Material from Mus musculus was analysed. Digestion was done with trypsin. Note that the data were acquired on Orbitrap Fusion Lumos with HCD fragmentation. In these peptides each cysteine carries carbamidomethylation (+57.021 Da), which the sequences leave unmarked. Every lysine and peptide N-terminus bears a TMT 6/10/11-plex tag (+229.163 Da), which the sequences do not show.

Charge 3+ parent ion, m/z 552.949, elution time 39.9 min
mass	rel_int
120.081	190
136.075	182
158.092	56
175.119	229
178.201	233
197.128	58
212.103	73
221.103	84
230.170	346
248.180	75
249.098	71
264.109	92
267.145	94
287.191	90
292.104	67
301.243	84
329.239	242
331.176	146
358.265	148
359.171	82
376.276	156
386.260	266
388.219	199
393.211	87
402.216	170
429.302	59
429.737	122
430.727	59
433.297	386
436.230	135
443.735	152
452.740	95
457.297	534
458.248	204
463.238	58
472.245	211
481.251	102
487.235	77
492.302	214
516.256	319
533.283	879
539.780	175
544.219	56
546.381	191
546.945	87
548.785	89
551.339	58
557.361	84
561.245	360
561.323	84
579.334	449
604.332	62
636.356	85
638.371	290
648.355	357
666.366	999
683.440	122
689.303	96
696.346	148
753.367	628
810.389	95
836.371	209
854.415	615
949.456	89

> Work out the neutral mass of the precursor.
Taking the proton mass 1.00728 off the m/z and then multiplying by 3 gives 1655.825 Da.

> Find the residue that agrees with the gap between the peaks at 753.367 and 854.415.
The gap amounts to 101.048; the matching residue is threonine (T) at residue mass 101.048.

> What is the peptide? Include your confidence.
{"VYSSHTGYPGGFR": 0.99}

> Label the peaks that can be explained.
  120.081 imm F
  136.075 imm Y
  158.092 y1-NH3
  175.119 y1
  212.103 int. PGG
  230.170 cleaved tag
  267.145 y5 2+
  301.243 a1
  329.239 b1
  359.171 int. PGGF
  393.211 b5-H2O 2+
  402.216 b5 2+
  436.230 y4
  443.735 b6-H2O 2+
  452.740 b6 2+
  472.245 b7-H2O 2+
  481.251 b7 2+
  487.235 y9-H2O 2+
  492.302 b2
  516.256 y5-NH3
  533.283 y5
  546.945 precursor-H2O 3+
  551.339 a3
  561.323 b3-H2O
  579.334 b3
  638.371 a4
  648.355 b4-H2O
  666.366 b4
  696.346 y6
  753.367 y7
  854.415 y8

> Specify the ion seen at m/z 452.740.
The ion b6 2+ gives the peak at m/z 452.740; it corresponds to the first 6 residues (VYSSHT), charge 2+.